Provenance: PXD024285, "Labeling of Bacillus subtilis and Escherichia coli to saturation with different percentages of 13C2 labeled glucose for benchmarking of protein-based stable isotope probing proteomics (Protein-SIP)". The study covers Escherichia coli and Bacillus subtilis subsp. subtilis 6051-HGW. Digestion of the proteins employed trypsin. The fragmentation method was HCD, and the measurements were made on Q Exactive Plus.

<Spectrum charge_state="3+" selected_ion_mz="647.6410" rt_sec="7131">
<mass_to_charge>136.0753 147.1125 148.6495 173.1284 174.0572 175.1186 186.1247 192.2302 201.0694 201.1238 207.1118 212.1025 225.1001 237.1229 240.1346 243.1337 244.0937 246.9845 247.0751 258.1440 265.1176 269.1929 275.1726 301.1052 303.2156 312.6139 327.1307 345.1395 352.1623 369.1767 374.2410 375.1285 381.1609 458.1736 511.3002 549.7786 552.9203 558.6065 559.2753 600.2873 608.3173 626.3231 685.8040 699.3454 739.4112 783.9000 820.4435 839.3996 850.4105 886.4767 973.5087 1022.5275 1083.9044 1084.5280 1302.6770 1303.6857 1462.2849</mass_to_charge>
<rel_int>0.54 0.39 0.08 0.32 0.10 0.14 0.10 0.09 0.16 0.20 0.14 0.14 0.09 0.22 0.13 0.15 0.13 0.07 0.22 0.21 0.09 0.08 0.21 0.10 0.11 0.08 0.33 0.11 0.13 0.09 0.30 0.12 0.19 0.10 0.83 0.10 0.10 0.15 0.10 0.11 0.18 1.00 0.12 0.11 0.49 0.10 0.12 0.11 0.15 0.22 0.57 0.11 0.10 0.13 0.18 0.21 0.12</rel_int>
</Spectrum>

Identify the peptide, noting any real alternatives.
MDQTYSLESFLN[Deamidated]HVQK (confidence 99%)

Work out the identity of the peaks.
ion	m/z
y1	147.1125
y2	275.1726
y3	374.2410
y4	511.3002
y5	626.3231
y6	739.4112
y7	886.4767
y8	973.5087
y10++	608.3173
y11	1302.6770
y13++	783.9000
b2	247.0751
b3	375.1285
y2-NH3	258.1440
y9-H2O	1084.5280
y14-NH3++	839.3996
b4-H2O	458.1736
internal SL-CO	173.1284
internal SL	201.1238
internal TY-CO	237.1229
internal LE	243.1337
internal DQ	244.0937
internal TY	265.1176
internal DQT-H2O	327.1307
internal DQT	345.1395
internal N[Deamidated]HV	352.1623
imm. Y	136.0753
y11 isotope	1303.6857

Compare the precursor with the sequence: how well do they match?
The deviation from the calculated m/z of 647.6401 is +1.3 ppm.

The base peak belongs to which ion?
The ion observed at m/z 626.3231 is y5. It represents the last 5 residues (NHVQK), charge 1+.

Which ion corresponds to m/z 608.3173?
m/z 608.3173 is due to y10++, that is, the last 10 residues (LESFLNHVQK), charge 2+.